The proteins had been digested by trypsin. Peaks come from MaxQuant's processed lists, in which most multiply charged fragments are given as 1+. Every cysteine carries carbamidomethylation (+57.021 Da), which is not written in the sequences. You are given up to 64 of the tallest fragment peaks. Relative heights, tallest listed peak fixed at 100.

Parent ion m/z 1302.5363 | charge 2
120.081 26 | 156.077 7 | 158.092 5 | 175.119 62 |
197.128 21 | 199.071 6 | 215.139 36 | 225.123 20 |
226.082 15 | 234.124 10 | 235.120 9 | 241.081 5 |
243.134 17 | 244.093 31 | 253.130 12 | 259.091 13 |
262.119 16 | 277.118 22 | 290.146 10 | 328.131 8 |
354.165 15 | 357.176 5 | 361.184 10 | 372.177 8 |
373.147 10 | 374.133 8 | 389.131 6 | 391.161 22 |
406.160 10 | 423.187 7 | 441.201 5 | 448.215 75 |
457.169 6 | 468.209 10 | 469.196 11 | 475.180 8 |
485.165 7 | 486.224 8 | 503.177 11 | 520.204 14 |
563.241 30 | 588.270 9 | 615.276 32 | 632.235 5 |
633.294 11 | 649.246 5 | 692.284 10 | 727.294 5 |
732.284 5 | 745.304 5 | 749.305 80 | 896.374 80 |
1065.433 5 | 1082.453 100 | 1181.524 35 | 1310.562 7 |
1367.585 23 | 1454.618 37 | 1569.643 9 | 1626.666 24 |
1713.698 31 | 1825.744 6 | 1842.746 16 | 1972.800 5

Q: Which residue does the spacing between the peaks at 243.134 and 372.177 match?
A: Observed 129.043, residue mass 129.043, matched to glutamate (E).

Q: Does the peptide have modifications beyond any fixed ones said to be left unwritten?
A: Negative.

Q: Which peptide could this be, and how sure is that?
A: EIENFEESGDSGEVWFGEDSADR - 99%

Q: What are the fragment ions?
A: {"y1": 175.119, "y2": 290.146, "y3": 361.184, "y4": 448.215, "y5": 563.241, "y6": 692.284, "y7": 749.305, "y8": 896.374, "y9": 1082.453, "y10": 1181.524, "y11": 1310.562, "y12": 1367.585, "y13": 1454.618, "y14": 1569.643, "y15": 1626.666, "y16": 1713.698, "y17": 1842.746, "b2": 243.134, "b3": 372.177, "b4": 486.224, "b5": 633.294, "y1-NH3": 158.092, "y7-NH3": 732.284, "y9-NH3": 1065.433, "b2-H2O": 225.123, "b3-H2O": 354.165, "b4-H2O": 468.209, "b4-NH3": 469.196, "b5-H2O": 615.276, "b6-NH3": 745.304, "a2": 215.139, "internal EN-H2O": 226.082, "internal NF-CO": 234.124, "internal EE-H2O": 241.081, "internal EN": 244.093, "internal EE": 259.091, "internal NF": 262.119, "internal FE": 277.118, "internal IEN": 357.176, "internal ENF-H2O": 373.147, "internal ESGD": 389.131, "internal ENF": 391.161, "internal FEE": 406.160, "internal ENFE": 520.204, "imm. F": 120.081}

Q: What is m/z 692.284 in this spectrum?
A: The peak at m/z 692.284 belongs to y6, i.e. the last 6 residues (EDSADR), charge 1+.